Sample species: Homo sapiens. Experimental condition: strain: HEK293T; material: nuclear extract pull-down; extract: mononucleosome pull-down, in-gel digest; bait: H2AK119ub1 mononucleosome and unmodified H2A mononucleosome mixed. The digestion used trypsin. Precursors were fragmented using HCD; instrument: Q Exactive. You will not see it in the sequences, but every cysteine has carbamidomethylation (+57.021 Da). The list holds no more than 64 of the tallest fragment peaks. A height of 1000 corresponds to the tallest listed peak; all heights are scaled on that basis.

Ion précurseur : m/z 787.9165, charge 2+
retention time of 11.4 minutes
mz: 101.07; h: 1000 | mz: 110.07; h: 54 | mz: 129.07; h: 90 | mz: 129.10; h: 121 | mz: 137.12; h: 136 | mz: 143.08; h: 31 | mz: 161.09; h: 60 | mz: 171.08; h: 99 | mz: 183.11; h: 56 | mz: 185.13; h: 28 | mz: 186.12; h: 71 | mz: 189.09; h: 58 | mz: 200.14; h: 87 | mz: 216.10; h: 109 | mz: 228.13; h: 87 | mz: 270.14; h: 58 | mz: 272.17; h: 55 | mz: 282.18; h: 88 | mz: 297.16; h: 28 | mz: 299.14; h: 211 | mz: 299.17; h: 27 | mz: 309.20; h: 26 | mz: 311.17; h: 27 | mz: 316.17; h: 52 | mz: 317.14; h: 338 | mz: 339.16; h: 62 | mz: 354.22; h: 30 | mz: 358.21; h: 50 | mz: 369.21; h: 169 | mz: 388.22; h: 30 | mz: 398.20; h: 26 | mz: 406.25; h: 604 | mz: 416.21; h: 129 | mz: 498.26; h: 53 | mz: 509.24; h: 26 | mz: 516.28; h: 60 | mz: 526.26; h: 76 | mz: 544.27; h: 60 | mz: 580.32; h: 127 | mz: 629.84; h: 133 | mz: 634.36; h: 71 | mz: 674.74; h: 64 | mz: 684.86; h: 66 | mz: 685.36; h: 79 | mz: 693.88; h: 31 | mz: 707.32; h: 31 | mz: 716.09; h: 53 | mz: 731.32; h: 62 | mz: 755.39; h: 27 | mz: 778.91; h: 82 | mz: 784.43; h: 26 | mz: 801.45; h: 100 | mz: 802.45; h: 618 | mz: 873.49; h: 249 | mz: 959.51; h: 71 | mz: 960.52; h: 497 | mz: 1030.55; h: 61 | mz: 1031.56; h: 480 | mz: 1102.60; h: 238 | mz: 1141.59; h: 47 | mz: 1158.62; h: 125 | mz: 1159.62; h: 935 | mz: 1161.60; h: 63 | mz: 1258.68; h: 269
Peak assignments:
  185.13 y1
  282.18 y2
  369.21 y3
  498.26 y4
  634.36 y5
  802.45 y7
  873.49 y8
  960.52 y9
  1031.56 y10
  516.28 y10++
  1102.60 y11
  1159.62 y12
  580.32 y12++
  1258.68 y13
  629.84 y13++
  693.88 y14++
  189.09 b2
  317.14 b3
  416.21 b4
  544.27 b6
  784.43 y7-H2O
  1141.59 y12-H2O
  684.86 y14-H2O++
  685.36 y14-NH3++
  171.08 b2-H2O
  299.14 b3-H2O
  398.20 b4-H2O
  526.26 b6-H2O
  161.09 a2
  388.22 a4
  778.91 precursor-H2O++
  129.07 int GA
  143.08 int AA
  200.14 int QV-CO
  216.10 int SQ
  228.13 int QV
  299.17 int VGAA
  101.07 imm Q
Leading candidate: TSQVGAASAPAK(+8.01)ESPR(+10.01), 99%
Calculated mass: 1573.8179 Da
Share of listed intensity explained: 76%
Bond coverage: 13 of 15
Source protein: Treacle protein (TCOF1, Q13428)
Protein positions: 368-383
Organism: Homo sapiens
Neutral mass: 1573.818 Da
Residues whose order the peaks leave open: T1-S2, P10-A11